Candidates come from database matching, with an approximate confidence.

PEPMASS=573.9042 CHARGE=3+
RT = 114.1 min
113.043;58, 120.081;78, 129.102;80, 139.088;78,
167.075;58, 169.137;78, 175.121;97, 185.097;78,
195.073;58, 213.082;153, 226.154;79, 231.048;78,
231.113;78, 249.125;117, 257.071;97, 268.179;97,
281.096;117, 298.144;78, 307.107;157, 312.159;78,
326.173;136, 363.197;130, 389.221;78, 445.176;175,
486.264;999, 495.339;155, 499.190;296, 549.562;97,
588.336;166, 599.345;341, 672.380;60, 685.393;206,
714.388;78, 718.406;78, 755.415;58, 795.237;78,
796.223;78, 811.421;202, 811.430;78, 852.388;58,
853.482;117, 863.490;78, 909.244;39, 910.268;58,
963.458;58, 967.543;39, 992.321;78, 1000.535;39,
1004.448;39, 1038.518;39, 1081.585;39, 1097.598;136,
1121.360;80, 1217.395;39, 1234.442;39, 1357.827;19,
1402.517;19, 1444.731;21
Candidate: GC(+305.07)DVDNPDIPVDR
How sure: fairly high, 85%
Alternative assignments: anything else (very low, 15%)
PTMs: glutathionylation on C2 | Calculated monoisotopic mass: 1718.6876 Da | Explained intensity: 34% | Cleavages seen: 7 of 12 | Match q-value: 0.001 | Neutral mass: 1718.691 Da | Order not shown by the fragments: G1-D5, V11-D12
Annotated peaks: 175.121 is y1+ | 312.159 is internal-PVD | 326.173 is internal-PDI | 389.221 is y3+ | 486.264 is y4+ | 599.345 is y5+ | 714.388 is y6+ | 795.237 is b5+ | 811.430 is y7+ | 1121.360 is b8+ | 1217.395 is b9-NH3+ | 1234.442 is b9+

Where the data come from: Recorded for this sample: organism: Physcomitrella patens. The digestion used trypsin. The mass spectrometer used for acquisition was TripleTOF 5600.